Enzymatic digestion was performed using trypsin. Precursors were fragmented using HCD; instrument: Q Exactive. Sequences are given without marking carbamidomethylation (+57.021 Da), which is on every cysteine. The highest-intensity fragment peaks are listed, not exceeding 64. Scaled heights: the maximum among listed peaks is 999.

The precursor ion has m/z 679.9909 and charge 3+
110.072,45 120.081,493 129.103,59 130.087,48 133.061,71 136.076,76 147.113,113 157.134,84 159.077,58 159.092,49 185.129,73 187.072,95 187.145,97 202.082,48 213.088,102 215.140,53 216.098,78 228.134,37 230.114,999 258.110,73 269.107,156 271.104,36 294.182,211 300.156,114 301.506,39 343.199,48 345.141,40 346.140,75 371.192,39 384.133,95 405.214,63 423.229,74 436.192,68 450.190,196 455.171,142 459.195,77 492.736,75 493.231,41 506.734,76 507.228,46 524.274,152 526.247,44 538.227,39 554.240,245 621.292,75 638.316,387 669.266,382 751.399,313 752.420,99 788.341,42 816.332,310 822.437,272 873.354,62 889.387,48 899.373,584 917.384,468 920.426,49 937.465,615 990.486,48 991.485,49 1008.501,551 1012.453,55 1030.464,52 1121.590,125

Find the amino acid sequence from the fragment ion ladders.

The 3+ precursor ion, m/z 679.9909, has neutral mass 2036.951 Da.

Starting from water plus a proton (19.018), the y series reads from the C-terminus:
y1 147.113: +128.095 = K
y2 294.182: +147.069 = F
y3 423.229: +129.047 = E
y4 524.274: +101.045 = T
y5 638.316: +114.042 = N
y6 751.399: +113.083 = L/I
y7 822.437: +71.038 = A
y8 937.465: +115.028 = D
y9 1008.501: +71.036 = A
y10 1121.590: +113.089 = L/I
From the last y ion up to MH+: 916.37 = an unread stretch

b ladder as read from the N-terminus, with a proton (1.007) as the base:
b2 269.107: +268.100 = a mass that would fit H + M
b3 384.133: +115.026 = D
b4 455.171: +71.038 = A
b5 554.240: +99.069 = V
b6 669.266: +115.026 = D
b7 816.332: +147.066 = F
b8 917.384: +101.052 = T
b9 1030.464: +113.080 = L/I

That gives <268.100>DAVDFTLADALNTEFK; these steps do not settle the rest. Each L may be isoleucine.

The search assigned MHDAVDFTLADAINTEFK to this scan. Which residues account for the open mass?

Gap 268.100 -> MH (268.099)
Total: 2036.951 Da calculated, 2036.951 Da from the precursor.

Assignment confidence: 99%
Peak labels: [(110.072, "H immonium"), (120.081, "F immonium"), (129.103, "y1-H2O"), (130.087, "y1-NH3"), (147.113, "y1"), (157.134, "int LA-CO"), (159.077, "int DA-CO"), (185.129, "int LA"), (187.072, "int DA"), (187.145, "int TL-CO"), (215.140, "int TL"), (216.098, "int NT"), (228.134, "int IN"), (258.110, "int ADA"), (269.107, "b2"), (294.182, "y2"), (300.156, "int LAD"), (345.141, "int NTE"), (371.192, "int LADA"), (384.133, "b3"), (405.214, "y3-H2O"), (423.229, "y3"), (450.190, "b8-H2O++"), (455.171, "b4"), (459.195, "b8++"), (506.734, "b9-H2O++"), (524.274, "y4"), (526.247, "a5"), (554.240, "b5"), (621.292, "y5-NH3"), (638.316, "y5"), (669.266, "b6"), (751.399, "y6"), (788.341, "a7"), (816.332, "b7"), (822.437, "y7"), (889.387, "a8"), (899.373, "b8-H2O"), (917.384, "b8"), (937.465, "y8"), (990.486, "y9-H2O"), (991.485, "y9-H2O isotope"), (1008.501, "y9"), (1012.453, "b9-H2O"), (1030.464, "b9"), (1121.590, "y10")]